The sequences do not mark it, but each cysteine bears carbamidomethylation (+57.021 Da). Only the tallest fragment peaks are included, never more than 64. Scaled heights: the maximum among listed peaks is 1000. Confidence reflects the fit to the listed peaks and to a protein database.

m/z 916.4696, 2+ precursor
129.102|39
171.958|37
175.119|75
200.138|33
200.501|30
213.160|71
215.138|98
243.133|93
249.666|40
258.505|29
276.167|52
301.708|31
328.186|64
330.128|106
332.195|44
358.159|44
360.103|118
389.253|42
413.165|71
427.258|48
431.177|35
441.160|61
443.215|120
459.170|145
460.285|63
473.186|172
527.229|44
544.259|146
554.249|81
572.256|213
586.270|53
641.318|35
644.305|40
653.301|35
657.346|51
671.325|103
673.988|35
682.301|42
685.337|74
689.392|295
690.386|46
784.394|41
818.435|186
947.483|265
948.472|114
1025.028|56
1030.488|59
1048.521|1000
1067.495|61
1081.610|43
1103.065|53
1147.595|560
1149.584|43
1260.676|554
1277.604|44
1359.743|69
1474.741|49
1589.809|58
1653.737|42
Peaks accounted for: 175.119: y1 | 276.167: y2 | 389.253: y3 | 460.285: y4 | 689.392: y7 | 818.435: y8 | 947.483: y9 | 1048.521: y10 | 1147.595: y11 | 1260.676: y12 | 1359.743: y13 | 1589.809: y15 | 243.133: b2 | 358.159: b3 | 473.186: b4 | 572.256: b5 | 685.337: b6 | 784.394: b7 | 554.249: b5-18 | 215.138: a2 | 544.259: a5 | 657.346: a6 | 213.160: internal-VL | 328.186: internal-DVL | 330.128: internal-DDV | 360.103: internal-EDD | 443.215: internal-DDVL | 459.170: internal-EDDV
Putative peptide: IEDDVLVTEEGATALTR
Conf.: 99%
Also possible: none
Modified residues: none | Theoretical neutral mass: 1830.9211 Da | Precursor error: +1.9 ppm | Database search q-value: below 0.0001 | Protein's organism: Bacillus atrophaeus

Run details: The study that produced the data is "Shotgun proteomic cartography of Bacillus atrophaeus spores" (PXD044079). This one is from Bacillus atrophaeus ATCC 9372. Conditions of this sample: strain: ATCC 9372; material: spores; extract: SDS-PAGE single band, trypsin digest. Protein cleavage by trypsin. Which instrument? Q Exactive HF.